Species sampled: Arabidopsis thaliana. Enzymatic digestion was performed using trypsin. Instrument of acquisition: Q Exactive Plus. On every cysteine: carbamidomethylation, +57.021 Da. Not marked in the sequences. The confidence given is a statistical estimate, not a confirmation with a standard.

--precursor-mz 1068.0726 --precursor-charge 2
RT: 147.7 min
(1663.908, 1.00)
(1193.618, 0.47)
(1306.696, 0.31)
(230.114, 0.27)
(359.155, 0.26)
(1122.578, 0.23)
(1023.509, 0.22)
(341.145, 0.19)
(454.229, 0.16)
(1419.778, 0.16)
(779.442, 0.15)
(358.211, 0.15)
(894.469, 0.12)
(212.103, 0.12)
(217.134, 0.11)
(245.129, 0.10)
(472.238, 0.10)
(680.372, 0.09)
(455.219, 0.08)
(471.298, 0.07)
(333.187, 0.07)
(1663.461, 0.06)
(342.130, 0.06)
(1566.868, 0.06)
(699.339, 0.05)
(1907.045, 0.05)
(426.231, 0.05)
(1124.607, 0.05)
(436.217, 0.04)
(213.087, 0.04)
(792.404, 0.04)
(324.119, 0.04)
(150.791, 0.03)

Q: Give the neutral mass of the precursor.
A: 2134.131 Da, found by subtracting 1.00728 from the m/z and multiplying the difference by 2.

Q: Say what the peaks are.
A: 212.103 = b2-H2O, 213.087 = b2-NH3, 217.134 = int. PF-CO, 230.114 = b2, 245.129 = int. PF, 333.187 = y3, 341.145 = b3-H2O, 342.130 = b3-NH3, 358.211 = int. LPF, 359.155 = b3, 454.229 = b4-H2O, 455.219 = b4-NH3, 471.298 = int. LPFL, 472.238 = b4, 680.372 = y6, 699.339 = b6-NH3, 779.442 = y7, 894.469 = y8, 1023.509 = y9, 1122.578 = y10, 1193.618 = y11, 1306.696 = y12, 1419.778 = y13, 1566.868 = y14, 1663.908 = y15

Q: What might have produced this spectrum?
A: QTELPFLLAVEDVFSITGR
Estimated probability: 0.99

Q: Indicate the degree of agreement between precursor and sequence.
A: A theoretical m/z of 1068.0728 puts the error at -0.2 ppm.

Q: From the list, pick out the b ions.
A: b2, b3 and b4.

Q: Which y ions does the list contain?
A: y3, y6, y7, y8, y9, y10, y11, y12, y13, y14 and y15.